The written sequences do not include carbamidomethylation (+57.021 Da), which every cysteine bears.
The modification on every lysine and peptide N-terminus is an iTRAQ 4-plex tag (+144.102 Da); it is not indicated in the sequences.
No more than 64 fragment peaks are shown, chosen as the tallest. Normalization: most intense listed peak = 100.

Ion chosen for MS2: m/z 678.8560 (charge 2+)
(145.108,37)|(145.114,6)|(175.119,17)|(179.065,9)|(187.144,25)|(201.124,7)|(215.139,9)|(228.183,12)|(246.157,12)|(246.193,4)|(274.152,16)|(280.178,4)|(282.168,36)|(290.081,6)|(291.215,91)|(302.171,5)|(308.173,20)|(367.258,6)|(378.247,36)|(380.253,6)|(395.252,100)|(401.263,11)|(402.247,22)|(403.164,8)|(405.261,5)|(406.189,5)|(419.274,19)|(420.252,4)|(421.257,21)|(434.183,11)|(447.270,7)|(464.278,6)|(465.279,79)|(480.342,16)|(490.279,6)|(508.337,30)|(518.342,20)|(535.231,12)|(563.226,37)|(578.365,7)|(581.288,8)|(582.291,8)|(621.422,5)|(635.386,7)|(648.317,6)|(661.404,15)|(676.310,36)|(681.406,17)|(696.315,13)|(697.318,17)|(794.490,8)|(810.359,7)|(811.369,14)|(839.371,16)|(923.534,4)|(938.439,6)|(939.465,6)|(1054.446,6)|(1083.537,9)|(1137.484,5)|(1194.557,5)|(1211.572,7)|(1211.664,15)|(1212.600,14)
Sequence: ECELYVQK (0.99)
PTMs: only the fixed ones
Error: -1.8 ppm
Intensity explained: 38%
Bonds covered: 7 of 7
Protein match: cAMP-dependent protein kinase type I-alpha regulatory subunit (Prkar1a, Q9DBC7)
Residues: 17-24
Protein's organism: Mus musculus
Fragment ions:
- 145.108: tag ion
- 246.157: a1
- 274.152: b1
- 291.215: y1
- 401.263: y2-H2O
- 402.247: y2-NH3
- 403.164: CEL internal
- 406.189: a2
- 419.274: y2
- 434.183: b2
- 518.342: y3
- 535.231: a3
- 563.226: b3
- 648.317: a4
- 676.310: b4
- 681.406: y4
- 794.490: y5
- 839.371: b5
- 923.534: y6
- 938.439: b6

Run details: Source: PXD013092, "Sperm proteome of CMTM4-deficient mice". The sample comes from Mus musculus. Experimental condition: material: sperm; itraq mix: Cmtm4 knockout and wild type. Digestion: trypsin. Recorded on Q Exactive.